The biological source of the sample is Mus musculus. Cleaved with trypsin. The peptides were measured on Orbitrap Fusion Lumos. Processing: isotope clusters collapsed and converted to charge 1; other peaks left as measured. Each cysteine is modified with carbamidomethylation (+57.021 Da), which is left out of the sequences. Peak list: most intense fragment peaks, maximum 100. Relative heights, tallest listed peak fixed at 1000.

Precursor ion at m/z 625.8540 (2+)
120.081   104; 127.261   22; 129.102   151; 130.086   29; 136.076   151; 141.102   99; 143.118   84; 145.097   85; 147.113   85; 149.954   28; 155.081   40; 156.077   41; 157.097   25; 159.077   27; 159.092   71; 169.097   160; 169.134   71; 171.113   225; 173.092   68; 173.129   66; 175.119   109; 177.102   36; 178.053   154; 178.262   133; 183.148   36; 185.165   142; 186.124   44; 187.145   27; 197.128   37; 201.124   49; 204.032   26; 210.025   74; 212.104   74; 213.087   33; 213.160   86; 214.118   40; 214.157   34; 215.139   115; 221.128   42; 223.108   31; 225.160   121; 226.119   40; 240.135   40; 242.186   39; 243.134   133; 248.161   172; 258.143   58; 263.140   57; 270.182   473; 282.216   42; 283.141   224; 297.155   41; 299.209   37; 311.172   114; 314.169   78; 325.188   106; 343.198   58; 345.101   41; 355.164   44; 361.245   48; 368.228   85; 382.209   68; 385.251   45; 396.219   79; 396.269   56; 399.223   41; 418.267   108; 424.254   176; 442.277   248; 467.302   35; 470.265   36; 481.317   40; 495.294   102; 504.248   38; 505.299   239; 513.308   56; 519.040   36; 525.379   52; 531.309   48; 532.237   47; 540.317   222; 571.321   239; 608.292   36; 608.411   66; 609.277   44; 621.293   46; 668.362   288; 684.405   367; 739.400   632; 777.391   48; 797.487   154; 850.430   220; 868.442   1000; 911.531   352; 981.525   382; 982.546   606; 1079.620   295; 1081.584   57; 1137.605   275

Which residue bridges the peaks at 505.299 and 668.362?
The peaks are 163.063 apart, matching tyrosine (Y) with residue mass 163.063.

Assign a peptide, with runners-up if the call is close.
LGVIEAYSGLTK
P(correct): 0.99

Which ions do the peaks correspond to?
147.11  y1
248.16  y2
361.25  y3
418.27  y4
505.30  y5
668.36  y6
739.40  y7
868.44  y8
981.53  y9
171.11  b2
270.18  b3
129.10  y1-H2O
130.09  y1-NH3
850.43  y8-H2O
143.12  a2
242.19  a3
240.14  int(SGL-H2O)
258.14  int(SGL)
314.17  int(IEA)
399.22  int(GVIE)
136.08  immonium Y

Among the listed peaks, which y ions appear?
y1, y2, y3, y4, y5, y6, y7, y8 and y9.

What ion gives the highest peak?
Identity of m/z 868.442: y8 - the last 8 residues (EAYSGLTK), charge 1+.